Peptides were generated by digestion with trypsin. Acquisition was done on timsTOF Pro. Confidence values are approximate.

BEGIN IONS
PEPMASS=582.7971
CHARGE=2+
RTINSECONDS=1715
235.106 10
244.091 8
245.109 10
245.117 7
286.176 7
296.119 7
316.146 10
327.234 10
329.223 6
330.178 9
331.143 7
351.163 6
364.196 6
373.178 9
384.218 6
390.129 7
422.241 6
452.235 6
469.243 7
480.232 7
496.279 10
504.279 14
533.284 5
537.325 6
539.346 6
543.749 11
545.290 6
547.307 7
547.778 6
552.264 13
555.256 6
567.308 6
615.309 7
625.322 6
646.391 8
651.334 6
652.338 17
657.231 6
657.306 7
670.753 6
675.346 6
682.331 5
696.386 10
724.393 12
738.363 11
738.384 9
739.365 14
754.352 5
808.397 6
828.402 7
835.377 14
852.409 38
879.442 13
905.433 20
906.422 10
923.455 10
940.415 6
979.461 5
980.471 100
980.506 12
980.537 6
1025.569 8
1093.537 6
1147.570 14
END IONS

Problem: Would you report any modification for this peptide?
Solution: No.

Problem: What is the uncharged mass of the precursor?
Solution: 1163.580 Da, which is the difference m/z − 1.00728 multiplied by 2.

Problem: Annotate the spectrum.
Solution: y2-NH3 at 245.117; y3-H2O at 373.178; y5 at 651.334; y6 at 738.363; y7-NH3 at 835.377; y7 at 852.409; y8-H2O at 905.433; y8-NH3 at 906.422; y8 at 923.455; y9 at 980.471; y10 at 1093.537

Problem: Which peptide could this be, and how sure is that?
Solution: ALGANSFIEDK, 99%

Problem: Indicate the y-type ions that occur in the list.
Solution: y5, y6, y7, y8, y9 and y10.

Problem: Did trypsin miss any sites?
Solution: None were missed.

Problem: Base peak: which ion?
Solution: m/z 980.471 corresponds to y9, i.e. the last 9 residues (GANSFIEDK), charge 1+.

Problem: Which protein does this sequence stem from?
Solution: Large ribosomal subunit protein bL32 (rpmF, B8GW65), residues 21 to 31.